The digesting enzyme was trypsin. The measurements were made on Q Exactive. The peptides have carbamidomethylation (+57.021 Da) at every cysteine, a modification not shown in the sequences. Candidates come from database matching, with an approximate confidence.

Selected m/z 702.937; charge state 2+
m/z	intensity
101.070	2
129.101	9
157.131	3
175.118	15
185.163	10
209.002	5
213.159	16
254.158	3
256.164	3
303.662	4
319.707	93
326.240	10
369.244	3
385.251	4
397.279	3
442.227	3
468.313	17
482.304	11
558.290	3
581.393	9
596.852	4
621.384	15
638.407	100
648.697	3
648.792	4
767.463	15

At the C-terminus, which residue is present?
Arginine [R].

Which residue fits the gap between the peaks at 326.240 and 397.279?
The gap comes to 71.039. The residue that fits is alanine (A), residue mass 71.037.

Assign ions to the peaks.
{"y1": 175.118, "a2": 185.163, "b2": 213.159, "internal PR": 254.158, "internal LAA": 256.164, "b3": 326.240, "internal LLAA": 369.244, "y3": 385.251, "b4": 397.279, "b5": 468.313, "b6": 581.393, "y11^2+": 596.852, "y5-17": 621.384, "y5": 638.407, "b8": 767.463}

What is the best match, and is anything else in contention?
VLLAALADPRPLR
Estimated probability: 0.99